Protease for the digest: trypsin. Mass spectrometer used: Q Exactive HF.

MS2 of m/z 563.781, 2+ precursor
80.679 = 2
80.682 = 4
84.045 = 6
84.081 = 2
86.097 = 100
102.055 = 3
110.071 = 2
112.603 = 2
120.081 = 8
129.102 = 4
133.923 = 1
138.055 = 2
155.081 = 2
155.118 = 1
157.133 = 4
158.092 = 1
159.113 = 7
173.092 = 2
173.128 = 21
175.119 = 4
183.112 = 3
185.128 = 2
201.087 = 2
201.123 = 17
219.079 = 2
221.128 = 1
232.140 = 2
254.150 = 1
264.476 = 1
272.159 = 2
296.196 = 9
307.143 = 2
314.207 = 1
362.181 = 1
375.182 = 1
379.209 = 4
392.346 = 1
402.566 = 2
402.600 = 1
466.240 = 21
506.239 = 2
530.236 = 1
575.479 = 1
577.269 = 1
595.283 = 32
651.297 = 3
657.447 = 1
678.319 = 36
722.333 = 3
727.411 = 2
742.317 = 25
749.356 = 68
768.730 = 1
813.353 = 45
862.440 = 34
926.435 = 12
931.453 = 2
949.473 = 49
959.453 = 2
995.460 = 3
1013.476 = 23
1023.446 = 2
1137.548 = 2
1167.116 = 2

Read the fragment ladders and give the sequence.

Given a precursor m/z of 563.781 and a charge of 2+, the neutral mass equals 1125.547 Da.

y series, C-terminal end first, starting from the mass of water plus a proton (19.018):
y1 175.119: +156.101 = R
y2 232.140: +57.021 = G
y3 379.209: +147.069 = F
y4 466.240: +87.031 = S
y5 595.283: +129.043 = E
y6 742.317: +147.034 = M(+15.99)
y7 813.353: +71.036 = A
y8 926.435: +113.082 = L/I
y9 1013.476: +87.041 = S
The gap from the last y ion to the whole peptide (MH+) is 113.08, which corresponds to L/I

Starting from a proton (1.007), the b series reads from the N-terminus:
b2 201.123: +200.116 = a gap that fits L/I + S, or T + V (order open)
b3 314.207: +113.084 = L/I

We match the spectrum to ISLAM(+15.99)ESFGR, calculated mass 1125.549 Da. Note that the steps do not separate L from I.

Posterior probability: 99%
Matched peaks:
| m/z | ion |
|---|---|
| 84.045 | imm. E-H2O |
| 86.097 | imm. L/I |
| 102.055 | imm. E |
| 120.081 | imm. F |
| 157.133 | internal LA-CO |
| 158.092 | y1-NH3 |
| 173.128 | a2 |
| 175.119 | y1 |
| 183.112 | b2-H2O |
| 185.128 | internal LA |
| 201.123 | b2 |
| 219.079 | internal AM(+15.99) |
| 232.140 | y2 |
| 254.150 | internal SLA-H2O |
| 272.159 | internal SLA |
| 296.196 | b3-H2O |
| 314.207 | b3 |
| 362.181 | y3-NH3 |
| 379.209 | y3 |
| 466.240 | y4 |
| 577.269 | y5-H2O |
| 595.283 | y5 |
| 678.319 | y6-CH4SO |
| 742.317 | y6 |
| 749.356 | y7-CH4SO |
| 813.353 | y7 |
| 862.440 | y8-CH4SO |
| 926.435 | y8 |
| 949.473 | y9-CH4SO |
| 995.460 | y9-H2O |
| 1013.476 | y9 |